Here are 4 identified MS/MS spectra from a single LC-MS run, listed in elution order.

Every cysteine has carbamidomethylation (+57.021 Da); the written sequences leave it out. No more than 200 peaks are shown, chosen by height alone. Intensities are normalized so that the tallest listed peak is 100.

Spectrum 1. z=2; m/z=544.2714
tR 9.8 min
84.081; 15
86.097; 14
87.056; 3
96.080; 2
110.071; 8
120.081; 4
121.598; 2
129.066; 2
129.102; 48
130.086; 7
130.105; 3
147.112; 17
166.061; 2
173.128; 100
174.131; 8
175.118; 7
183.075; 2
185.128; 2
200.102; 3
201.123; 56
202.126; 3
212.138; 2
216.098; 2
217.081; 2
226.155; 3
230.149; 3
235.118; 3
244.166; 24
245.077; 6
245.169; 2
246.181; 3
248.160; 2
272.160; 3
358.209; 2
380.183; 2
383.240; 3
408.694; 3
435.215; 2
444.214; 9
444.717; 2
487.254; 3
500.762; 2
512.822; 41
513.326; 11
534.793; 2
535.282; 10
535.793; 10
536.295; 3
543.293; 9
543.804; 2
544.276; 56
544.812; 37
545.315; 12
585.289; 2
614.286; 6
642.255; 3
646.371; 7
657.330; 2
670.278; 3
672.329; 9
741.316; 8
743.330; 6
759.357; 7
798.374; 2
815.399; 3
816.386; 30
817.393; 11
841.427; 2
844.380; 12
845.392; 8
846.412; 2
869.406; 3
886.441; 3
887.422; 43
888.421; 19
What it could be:
1) SLAGSSSN(deam)HVK, probability 95%
Mass error: -2.1 ppm
Share of listed intensity explained: 60%
Protein: Fructose-bisphosphate aldolase (100118253, A0A7M7Q3V4)
Peaks accounted for:
84.081,imm K-NH3
86.097,imm L/I
110.071,imm H
129.066,internal AG
129.102,y(1)-H2O
130.086,y(1)-NH3
130.105,y(1)-H2O+i
147.112,y(1)
173.128,a(2)
174.131,a(2)+i
185.128,internal LA
201.123,b(2)
202.126,b(2)+i
216.098,internal AGS
244.166,a(3)
245.169,a(3)+i
246.181,y(2)
272.160,b(3)
380.183,y(7)²⁺
383.240,y(3)
408.694,y(8)²⁺
435.215,y(9)-H2O²⁺
444.214,y(9)²⁺
444.717,y(9)²⁺+i
500.762,y(10)²⁺
585.289,y(5)
672.329,y(6)
759.357,y(7)
798.374,y(8)-H2O
816.386,y(8)
817.393,y(8)+i
869.406,y(9)-H2O
887.422,y(9)
888.421,y(9)+i

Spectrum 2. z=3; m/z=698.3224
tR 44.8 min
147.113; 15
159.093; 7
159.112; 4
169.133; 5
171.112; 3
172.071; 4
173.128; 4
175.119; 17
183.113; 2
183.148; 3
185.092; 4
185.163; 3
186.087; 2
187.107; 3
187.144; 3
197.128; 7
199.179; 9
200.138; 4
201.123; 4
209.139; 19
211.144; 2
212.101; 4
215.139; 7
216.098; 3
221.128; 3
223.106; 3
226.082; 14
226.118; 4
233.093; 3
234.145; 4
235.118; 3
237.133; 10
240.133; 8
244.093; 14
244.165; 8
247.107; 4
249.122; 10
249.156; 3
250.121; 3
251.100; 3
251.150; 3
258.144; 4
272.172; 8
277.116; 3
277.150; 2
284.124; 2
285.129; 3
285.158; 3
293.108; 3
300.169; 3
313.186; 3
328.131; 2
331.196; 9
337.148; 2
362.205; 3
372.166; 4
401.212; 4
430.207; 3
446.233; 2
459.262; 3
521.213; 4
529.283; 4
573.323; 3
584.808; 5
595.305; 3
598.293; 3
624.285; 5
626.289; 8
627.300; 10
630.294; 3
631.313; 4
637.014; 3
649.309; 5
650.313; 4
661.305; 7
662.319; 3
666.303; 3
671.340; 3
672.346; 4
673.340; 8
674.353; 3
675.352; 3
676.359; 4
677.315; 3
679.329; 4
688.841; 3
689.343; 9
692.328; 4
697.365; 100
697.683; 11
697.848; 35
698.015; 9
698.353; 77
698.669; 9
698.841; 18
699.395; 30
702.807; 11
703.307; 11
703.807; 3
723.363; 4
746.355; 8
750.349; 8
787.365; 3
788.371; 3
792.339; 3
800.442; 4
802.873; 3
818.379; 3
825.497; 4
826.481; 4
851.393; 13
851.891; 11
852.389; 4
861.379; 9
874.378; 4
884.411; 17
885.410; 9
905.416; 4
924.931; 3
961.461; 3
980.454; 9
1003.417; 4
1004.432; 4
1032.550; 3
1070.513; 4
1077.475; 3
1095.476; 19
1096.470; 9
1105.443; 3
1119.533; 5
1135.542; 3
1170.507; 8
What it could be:
1) ENFPSLPHNGDPEQEPER selected as M+1, probability 99%
Share of listed intensity explained: 18%
Peaks accounted for:
175.119,y(1)
216.098,a(2)
226.082,b(2)-H2O
244.093,b(2)
401.212,y(3)
521.213,internal PHNGD
702.807,y(12)²⁺
703.307,y(12)²⁺+i
703.807,y(12)²⁺+2i
750.349,y(13)-H2O²⁺
787.365,y(6)
788.371,y(6)+i
802.873,y(14)²⁺
851.393,y(15)²⁺
851.891,y(15)²⁺+i
852.389,y(15)²⁺+2i
884.411,y(7)
885.410,y(7)+i
905.416,b(8)-NH3
924.931,y(16)²⁺
1170.507,y(10)

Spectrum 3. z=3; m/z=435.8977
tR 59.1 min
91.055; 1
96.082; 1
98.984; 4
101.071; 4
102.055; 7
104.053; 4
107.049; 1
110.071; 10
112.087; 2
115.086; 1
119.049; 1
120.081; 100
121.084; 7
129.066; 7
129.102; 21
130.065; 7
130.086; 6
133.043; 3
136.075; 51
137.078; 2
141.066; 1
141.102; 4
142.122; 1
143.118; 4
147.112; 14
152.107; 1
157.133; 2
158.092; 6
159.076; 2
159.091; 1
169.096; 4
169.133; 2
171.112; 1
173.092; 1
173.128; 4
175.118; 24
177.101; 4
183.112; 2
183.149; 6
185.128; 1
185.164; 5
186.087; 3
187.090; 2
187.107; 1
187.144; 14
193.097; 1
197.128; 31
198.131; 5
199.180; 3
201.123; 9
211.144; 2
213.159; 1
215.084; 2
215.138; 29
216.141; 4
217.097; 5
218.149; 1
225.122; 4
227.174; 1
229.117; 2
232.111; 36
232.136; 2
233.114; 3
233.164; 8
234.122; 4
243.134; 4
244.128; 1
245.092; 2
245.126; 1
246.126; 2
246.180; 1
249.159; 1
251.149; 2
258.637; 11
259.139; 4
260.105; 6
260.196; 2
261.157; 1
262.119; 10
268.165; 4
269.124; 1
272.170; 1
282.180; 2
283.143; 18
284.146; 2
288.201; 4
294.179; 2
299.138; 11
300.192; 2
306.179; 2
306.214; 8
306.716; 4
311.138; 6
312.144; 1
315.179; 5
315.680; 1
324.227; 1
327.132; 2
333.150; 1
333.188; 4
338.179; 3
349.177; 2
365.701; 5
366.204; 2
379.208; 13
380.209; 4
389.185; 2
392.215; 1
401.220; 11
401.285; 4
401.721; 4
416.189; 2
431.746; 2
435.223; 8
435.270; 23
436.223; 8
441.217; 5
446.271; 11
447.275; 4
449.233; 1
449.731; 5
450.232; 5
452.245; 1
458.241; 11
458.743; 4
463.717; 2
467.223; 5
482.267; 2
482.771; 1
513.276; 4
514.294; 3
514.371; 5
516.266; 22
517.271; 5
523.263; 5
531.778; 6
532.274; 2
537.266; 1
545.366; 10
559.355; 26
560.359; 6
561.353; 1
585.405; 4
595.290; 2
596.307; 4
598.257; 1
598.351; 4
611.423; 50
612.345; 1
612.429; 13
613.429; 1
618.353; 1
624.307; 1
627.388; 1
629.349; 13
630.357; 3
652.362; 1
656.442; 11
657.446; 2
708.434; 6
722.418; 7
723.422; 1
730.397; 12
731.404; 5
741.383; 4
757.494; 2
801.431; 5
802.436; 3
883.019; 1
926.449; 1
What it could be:
1) EIFNATIHFGR selected as M+1, probability 99%
Share of listed intensity explained: 35%
Protein: MoaB/Mog domain-containing protein (A0A7M7QWC9)
Peaks accounted for:
102.055,a(1)
110.071,imm H
112.087,imm R-NH3
120.081,imm F
121.084,imm F+i
158.092,y(1)-NH3
175.118,y(1)
215.138,a(2)
216.141,a(2)+i
225.122,b(2)-H2O
243.134,b(2)
258.637,y(4)²⁺
259.139,y(4)²⁺+i
315.179,y(5)²⁺
315.680,y(5)²⁺+i
365.701,y(6)²⁺
366.204,y(6)²⁺+i
379.208,y(3)
380.209,y(3)+i
392.215,y(7)-H2O²⁺
401.220,y(7)²⁺
401.721,y(7)²⁺+i
449.233,y(8)-H2O²⁺
449.731,y(8)-NH3²⁺
450.232,y(8)-NH3²⁺+i
458.241,y(8)²⁺
458.743,y(8)²⁺+i
516.266,y(4)
517.271,y(4)+i
523.263,y(9)-NH3²⁺
531.778,y(9)²⁺
629.349,y(5)
630.357,y(5)+i
730.397,y(6)
731.404,y(6)+i
801.431,y(7)
802.436,y(7)+i

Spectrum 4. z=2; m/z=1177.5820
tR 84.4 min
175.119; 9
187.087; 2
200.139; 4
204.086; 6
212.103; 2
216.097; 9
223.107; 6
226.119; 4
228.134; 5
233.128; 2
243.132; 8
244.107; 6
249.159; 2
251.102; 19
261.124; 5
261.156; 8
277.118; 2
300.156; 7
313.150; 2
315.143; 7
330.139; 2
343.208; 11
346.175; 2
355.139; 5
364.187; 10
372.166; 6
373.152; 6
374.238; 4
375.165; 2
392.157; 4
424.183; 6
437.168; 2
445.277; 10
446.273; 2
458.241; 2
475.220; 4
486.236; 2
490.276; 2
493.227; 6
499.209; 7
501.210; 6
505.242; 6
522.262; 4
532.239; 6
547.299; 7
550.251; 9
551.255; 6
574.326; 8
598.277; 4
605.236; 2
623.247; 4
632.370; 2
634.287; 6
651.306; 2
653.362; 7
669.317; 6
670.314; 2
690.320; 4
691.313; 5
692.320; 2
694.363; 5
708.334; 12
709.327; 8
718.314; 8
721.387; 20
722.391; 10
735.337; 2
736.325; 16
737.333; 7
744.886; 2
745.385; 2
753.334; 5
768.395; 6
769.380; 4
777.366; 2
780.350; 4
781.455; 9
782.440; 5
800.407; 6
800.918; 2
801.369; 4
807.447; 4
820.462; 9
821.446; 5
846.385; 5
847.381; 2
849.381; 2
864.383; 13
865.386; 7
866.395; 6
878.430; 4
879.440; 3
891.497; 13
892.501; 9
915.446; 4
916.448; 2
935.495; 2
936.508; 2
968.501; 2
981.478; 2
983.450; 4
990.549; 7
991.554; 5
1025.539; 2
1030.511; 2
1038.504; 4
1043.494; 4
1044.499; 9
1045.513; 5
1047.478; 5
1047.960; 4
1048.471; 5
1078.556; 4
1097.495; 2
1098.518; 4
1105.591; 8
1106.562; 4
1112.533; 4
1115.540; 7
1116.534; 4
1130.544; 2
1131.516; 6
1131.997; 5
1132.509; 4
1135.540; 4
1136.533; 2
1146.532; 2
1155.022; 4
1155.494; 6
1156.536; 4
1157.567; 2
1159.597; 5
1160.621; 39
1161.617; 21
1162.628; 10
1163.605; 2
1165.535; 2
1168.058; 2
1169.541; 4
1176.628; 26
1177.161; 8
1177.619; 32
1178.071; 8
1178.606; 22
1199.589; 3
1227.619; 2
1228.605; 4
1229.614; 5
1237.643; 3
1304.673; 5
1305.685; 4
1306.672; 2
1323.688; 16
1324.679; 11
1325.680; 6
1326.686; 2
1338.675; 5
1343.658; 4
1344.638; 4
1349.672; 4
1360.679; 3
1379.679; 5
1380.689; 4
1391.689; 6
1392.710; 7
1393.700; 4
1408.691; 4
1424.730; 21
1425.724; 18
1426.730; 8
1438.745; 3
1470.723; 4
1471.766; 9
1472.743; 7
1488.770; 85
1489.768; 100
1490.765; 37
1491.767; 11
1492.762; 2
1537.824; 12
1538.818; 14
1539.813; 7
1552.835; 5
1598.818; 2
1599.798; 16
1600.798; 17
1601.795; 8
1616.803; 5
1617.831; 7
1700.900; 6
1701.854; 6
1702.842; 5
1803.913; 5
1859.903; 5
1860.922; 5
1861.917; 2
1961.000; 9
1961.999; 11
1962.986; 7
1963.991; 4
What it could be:
1) SYIEGWQPSQADVAVFEALNK selected as M+2, probability 98%
Share of listed intensity explained: 44%
Protein: Elongation factor 1-beta (A0A7M7G5E6)
Peaks accounted for:
223.107,a(2)
251.102,b(2)
261.156,y(2)
300.156,internal IEG
313.150,internal QPS
346.175,b(3)-H2O
355.139,internal EGW-H2O
364.187,b(3)
372.166,internal GWQ
373.152,internal EGW
374.238,y(3)
445.277,y(4)
475.220,b(4)-H2O
486.236,internal IEGW
493.227,b(4)
501.210,internal EGWQ
532.239,b(5)-H2O
550.251,b(5)
551.255,b(5)+i
574.326,y(5)
708.334,a(6)
718.314,b(6)-H2O
721.387,y(6)
722.391,y(6)+i
736.325,b(6)
737.333,b(6)+i
744.886,y(14)²⁺
745.385,y(14)²⁺+i
800.407,y(15)-NH3²⁺
820.462,y(7)
846.385,b(7)-H2O
847.381,b(7)-H2O+i
864.383,b(7)
865.386,b(7)+i
866.395,b(7)+2i
891.497,y(8)
892.501,y(8)+i
990.549,y(9)
991.554,y(9)+i
1105.591,y(10)
1159.597,y(11)-NH3
1168.058,p-NH3²⁺
1304.673,y(12)
1305.685,y(12)+i
1391.689,y(13)
1471.766,y(14)-NH3
1488.770,y(14)
1489.768,y(14)+i
1490.765,y(14)+2i
1491.767,y(14)+3i
1598.818,y(15)-H2O
1599.798,y(15)-NH3
1600.798,y(15)-NH3+i
1601.795,y(15)-NH3+2i
1616.803,y(15)
1859.903,y(17)
1860.922,y(17)+i
1861.917,y(17)+2i

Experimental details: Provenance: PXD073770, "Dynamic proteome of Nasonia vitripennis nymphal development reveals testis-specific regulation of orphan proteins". The sample analysed here came from Nasonia vitripennis. Protease: trypsin. Recorded on Q Exactive HF.